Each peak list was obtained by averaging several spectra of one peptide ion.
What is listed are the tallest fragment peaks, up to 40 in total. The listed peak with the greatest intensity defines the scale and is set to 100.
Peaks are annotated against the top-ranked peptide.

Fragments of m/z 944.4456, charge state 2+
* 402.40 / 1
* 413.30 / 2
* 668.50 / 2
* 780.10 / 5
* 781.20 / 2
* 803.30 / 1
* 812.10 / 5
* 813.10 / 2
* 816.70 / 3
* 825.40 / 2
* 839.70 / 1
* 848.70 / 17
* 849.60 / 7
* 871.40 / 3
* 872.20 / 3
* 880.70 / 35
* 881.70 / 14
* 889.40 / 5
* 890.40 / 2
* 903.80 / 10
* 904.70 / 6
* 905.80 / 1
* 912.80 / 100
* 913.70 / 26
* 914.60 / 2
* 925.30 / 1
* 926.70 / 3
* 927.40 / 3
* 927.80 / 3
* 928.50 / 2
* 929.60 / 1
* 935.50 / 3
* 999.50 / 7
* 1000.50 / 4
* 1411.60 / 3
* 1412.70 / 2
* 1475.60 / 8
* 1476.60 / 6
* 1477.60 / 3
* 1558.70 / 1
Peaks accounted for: 668.50 y5, 999.50 y8 +AM(+15.99)I, 1475.60 y12, 812.10 y13^2+ +M(+15.99), 880.70 y14^2+ +H, 889.40 b7, 871.40 b7-H2O, 848.70 b14-H2O^2+ or b14-NH3^2+, 935.50 p-H2O^2+, 890.40 b7 isotope, 1000.50 y8 isotope, 1476.60 y12 isotope
Top hit: KHM(+15.99)PYTDAM(+15.99)IHEVQR (0.99)
Source protein: Cytochrome P450 2C7 (Cyp2c7, P05179)
Protein positions: 343-357
Organism: Rattus norvegicus
Stretches of unproven order: P4-D7, A8-I10, H11-R15

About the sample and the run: The sample was prepared from Rattus norvegicus. Precursor fragmentation: CID. Fragment masses are of low resolution, good to about 0.5 m/z.